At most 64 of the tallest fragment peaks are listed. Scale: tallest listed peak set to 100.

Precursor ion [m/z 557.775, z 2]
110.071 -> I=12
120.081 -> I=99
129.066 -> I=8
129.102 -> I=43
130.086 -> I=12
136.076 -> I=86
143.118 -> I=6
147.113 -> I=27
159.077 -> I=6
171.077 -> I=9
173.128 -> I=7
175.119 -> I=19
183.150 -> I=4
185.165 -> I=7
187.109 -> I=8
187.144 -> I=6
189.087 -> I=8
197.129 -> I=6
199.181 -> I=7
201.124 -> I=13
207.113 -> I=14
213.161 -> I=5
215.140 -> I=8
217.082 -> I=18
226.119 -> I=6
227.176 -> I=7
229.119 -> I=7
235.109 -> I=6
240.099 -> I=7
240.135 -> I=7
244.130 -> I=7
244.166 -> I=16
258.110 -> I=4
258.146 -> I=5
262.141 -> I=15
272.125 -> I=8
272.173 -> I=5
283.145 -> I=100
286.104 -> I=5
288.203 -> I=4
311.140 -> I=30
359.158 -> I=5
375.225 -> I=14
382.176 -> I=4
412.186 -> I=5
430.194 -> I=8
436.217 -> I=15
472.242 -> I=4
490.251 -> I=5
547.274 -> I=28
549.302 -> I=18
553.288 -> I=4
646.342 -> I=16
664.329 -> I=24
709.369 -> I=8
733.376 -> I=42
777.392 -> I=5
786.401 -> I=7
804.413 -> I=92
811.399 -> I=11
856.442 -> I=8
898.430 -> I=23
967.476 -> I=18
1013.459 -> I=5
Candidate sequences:
- FYASVGDIDK | 99%
PTMs: none
Calculated monoisotopic mass: 1113.5342 Da
Cleavages seen: 9 of 9
Residues the ladder does not order: none
Fragment assignments:
m/z 120.081: F immonium
m/z 129.102: y1-H2O
m/z 130.086: y1-NH3
m/z 136.076: Y immonium
m/z 147.113: y1
m/z 159.077: int AS
m/z 187.109: int SV
m/z 201.124: int DI-CO
m/z 207.113: int YA-CO
m/z 229.119: int DI
m/z 235.109: int YA
m/z 240.135: int ASV-H2O
m/z 244.130: y2-H2O
m/z 258.146: int ASV
m/z 262.141: y2
m/z 272.125: int VGD
m/z 283.145: a2
m/z 311.140: b2
m/z 359.158: int SVGD
m/z 375.225: y3
m/z 382.176: b3
m/z 472.242: y4-H2O
m/z 490.251: y4
m/z 547.274: y5
m/z 646.342: y6
m/z 733.376: y7
m/z 786.401: y8-H2O
m/z 804.413: y8
m/z 967.476: y9

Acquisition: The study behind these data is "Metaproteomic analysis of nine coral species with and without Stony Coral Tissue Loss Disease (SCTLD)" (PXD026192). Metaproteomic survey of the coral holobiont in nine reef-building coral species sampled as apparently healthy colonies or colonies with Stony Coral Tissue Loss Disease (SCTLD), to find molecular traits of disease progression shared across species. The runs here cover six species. Recorded for this sample: organism: Pseudodiploria clivosa; material: coral nubbin (tissue with skeleton). Proteins were digested with trypsin. Spectra from Orbitrap Fusion Lumos.